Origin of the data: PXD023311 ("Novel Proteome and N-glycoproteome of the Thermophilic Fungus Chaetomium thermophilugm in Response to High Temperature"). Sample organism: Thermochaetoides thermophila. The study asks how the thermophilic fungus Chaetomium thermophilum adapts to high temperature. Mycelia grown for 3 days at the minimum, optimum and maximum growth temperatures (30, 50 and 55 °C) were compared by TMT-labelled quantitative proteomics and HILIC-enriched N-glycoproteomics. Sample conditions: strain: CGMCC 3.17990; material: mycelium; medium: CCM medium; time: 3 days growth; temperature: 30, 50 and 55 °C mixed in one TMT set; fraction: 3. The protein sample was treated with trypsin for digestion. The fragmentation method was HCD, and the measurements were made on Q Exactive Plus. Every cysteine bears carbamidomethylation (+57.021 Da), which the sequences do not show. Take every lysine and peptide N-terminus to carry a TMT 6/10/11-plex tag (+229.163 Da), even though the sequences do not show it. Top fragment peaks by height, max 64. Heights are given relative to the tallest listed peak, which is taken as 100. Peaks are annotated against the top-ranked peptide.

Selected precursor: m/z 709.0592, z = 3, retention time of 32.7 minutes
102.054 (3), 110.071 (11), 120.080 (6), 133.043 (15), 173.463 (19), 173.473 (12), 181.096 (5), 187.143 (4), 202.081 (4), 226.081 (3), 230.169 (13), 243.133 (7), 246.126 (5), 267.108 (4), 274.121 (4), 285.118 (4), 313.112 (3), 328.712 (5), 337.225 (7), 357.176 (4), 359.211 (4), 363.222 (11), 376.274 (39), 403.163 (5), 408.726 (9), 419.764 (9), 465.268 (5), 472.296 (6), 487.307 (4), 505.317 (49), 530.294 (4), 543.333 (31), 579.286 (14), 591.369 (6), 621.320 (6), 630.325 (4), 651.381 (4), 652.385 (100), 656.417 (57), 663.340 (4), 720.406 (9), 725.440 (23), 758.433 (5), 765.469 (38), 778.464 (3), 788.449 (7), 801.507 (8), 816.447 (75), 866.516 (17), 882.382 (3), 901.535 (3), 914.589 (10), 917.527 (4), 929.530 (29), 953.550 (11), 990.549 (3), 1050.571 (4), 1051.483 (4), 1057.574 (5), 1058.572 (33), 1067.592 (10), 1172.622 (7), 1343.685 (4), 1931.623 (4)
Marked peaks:
imm E 102.054
imm F 120.080
imm C(cam) 133.043
internal-NS 202.081
whole tag 230.169
internal-LE 243.133
internal-LC-CO 246.126
internal-LC 274.121
internal-LEN 357.176
b1 359.211
y1 376.274
internal-CLE 403.163
b2 472.296
y2-H2O 487.307
y2 505.317
b3 543.333
y3 652.385
b4 656.417
y4 765.469
a5 788.449
b5 816.447
y5 866.516
a6 901.535
b6 929.530
y6 953.550
y7-NH3 1050.571
b7 1058.572
y7 1067.592
b8 1172.622
Interpretation: ELALCLENSTLFEK (0.99)
PTMs: only the fixed ones
Error: +0.7 ppm
Explained intensity: 71%
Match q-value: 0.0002
Taxon: Chaetomium thermophilum
Neutral mass: 2124.156 Da